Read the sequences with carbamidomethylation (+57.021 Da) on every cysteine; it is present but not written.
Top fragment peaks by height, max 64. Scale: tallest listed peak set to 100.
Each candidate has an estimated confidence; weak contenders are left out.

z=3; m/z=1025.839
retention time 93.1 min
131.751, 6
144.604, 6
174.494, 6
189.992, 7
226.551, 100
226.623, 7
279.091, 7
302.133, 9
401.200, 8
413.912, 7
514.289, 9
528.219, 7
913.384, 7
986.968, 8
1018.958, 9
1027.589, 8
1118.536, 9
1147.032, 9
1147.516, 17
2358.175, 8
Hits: {"SDVVVLVAGLSPDWESEGFDRPTLDM(ox)PK": 0.60}
Measured neutral mass: 3074.495 Da
Fragment annotation:
- b3+, 302.133
- b4+, 401.200
- y19++, 1118.536
- y20++, 1147.032

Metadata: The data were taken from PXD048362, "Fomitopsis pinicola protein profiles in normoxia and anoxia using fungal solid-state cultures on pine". Sample: Fomitopsis pinicola. Digestion was done with trypsin. Mass spectrometer: Orbitrap Exploris 480.